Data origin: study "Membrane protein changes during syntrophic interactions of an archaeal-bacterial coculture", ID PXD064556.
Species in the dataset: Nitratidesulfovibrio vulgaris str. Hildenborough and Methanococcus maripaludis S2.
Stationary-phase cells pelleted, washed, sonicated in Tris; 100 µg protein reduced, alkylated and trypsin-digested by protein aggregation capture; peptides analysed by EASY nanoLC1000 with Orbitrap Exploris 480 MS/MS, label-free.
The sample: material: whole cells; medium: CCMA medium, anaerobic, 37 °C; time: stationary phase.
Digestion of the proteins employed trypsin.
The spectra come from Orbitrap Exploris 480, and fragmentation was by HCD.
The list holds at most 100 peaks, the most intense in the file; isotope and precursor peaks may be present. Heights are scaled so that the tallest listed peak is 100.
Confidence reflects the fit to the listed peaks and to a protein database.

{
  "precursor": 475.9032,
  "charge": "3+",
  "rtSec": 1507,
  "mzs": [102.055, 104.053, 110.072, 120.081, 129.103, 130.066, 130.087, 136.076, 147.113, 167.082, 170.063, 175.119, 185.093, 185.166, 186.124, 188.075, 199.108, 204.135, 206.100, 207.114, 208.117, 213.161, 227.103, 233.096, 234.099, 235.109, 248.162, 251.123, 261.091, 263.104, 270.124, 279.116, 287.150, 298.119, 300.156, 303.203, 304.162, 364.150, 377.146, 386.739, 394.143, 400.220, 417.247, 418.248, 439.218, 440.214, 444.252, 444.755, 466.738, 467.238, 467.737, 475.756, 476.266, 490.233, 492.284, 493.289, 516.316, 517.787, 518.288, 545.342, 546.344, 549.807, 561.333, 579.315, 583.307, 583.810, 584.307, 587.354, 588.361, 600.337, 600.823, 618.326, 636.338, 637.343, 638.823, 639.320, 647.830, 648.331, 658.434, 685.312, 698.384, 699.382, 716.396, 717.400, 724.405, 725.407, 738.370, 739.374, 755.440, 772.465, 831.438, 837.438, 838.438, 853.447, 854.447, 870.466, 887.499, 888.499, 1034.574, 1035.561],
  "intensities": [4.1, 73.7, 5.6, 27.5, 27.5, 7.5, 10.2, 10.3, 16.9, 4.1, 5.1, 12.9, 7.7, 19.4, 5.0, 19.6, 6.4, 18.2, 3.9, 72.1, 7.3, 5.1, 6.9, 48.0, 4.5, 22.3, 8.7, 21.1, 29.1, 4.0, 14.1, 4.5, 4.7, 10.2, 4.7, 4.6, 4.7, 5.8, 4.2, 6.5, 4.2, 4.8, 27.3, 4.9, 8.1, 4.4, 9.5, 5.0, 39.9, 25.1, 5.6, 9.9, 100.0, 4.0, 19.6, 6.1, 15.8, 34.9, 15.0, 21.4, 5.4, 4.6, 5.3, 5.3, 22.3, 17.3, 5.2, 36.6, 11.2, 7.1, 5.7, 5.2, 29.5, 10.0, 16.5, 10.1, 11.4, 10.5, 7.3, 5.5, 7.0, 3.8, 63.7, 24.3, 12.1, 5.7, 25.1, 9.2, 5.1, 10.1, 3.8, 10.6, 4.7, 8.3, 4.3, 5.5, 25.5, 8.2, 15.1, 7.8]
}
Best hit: MEMFDNIKNVGK [0.99]
Modified residues: none
Monoisotopic mass: 1424.6792 Da
Mass error: +6.0 ppm
Bond coverage: 10 of 11
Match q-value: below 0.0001
Ion assignments: 102.055 [immonium E], 104.053 [immonium M], 120.081 [immonium F], 129.103 [y1-18], 130.087 [y1-17], 147.113 [y1], 186.124 [y2-18], 204.135 [y2], 233.096 [a2], 234.099 [a2 13C], 261.091 [b2], 303.203 [y3], 377.146 [FDN internal], 386.739 [y7^2], 394.143 [MFD internal], 400.220 [y4-17], 417.247 [y4], 418.248 [y4 13C], 444.252 [y8^2], 444.755 [y8^2 13C], 490.233 [FDNI internal], 517.787 [y9^2], 518.288 [y9^2 13C], 545.342 [y5], 546.344 [y5 13C], 583.307 [y10^2], 583.810 [y10^2 13C], 584.307 [y10^2 13C2], 638.823 [y11-18^2], 639.320 [y11-18^2 13C], 647.830 [y11^2], 648.331 [y11^2 13C], 755.440 [y7-17], 772.465 [y7], 870.466 [y8-17], 887.499 [y8], 888.499 [y8 13C], 1034.574 [y9]
Another precursor seems to contribute: SFEAVLER/2 at m/z 475.75, with 175.119 [y1], 235.109 [b2], 304.162 [y2], 364.150 [b3], 516.316 [y4], 587.354 [y5], 716.396 [y6]